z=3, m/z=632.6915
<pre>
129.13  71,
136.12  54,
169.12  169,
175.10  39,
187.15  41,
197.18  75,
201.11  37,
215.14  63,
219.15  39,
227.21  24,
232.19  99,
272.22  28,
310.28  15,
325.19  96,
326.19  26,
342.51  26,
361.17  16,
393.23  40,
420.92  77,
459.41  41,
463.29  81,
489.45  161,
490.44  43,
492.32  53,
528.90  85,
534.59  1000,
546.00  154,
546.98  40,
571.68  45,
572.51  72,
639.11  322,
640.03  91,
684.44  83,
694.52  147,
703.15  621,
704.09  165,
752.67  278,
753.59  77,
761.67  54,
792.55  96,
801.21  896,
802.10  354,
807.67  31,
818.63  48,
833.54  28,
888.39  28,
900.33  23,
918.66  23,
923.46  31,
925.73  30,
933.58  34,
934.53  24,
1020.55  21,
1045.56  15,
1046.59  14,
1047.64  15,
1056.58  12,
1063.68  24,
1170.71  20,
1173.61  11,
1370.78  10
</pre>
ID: [Gln->pyro-Glu]-QALPVQWLHRPLLEGR
Posterior probability: 0.99
Mods: cyclisation to pyroglutamate on the N-terminus
Elemental formula: C88H138N26O21
Mass error: -0.2 ppm
Cleavages seen: 11 of 15
Protein: E3 ubiquitin-protein ligase listerin (Ltn1, Q6A009)
Residues: 958-973
Order not shown by the fragments: Q1-L3, P11-L13
Fragment annotation:
ion	m/z
y1	175.10
y2-NH3	215.14
y2	232.19
y3	361.17
b4	393.23
y11-H2O+++ or y11-NH3+++	463.29
y8++	489.45
b5	492.32
b9++	528.90
y13+++	534.59
y9++	546.00
y10++	639.11
y6	684.44
y11++	703.15
y12++	752.67
y13++	801.21
b9	1056.58

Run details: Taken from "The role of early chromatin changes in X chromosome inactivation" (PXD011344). This sample is of Mus musculus origin. Proteins were subjected to digestion with trypsin. These are HCD spectra acquired on Orbitrap Fusion. The fragment scans are low resolution (about ±0.5 m/z).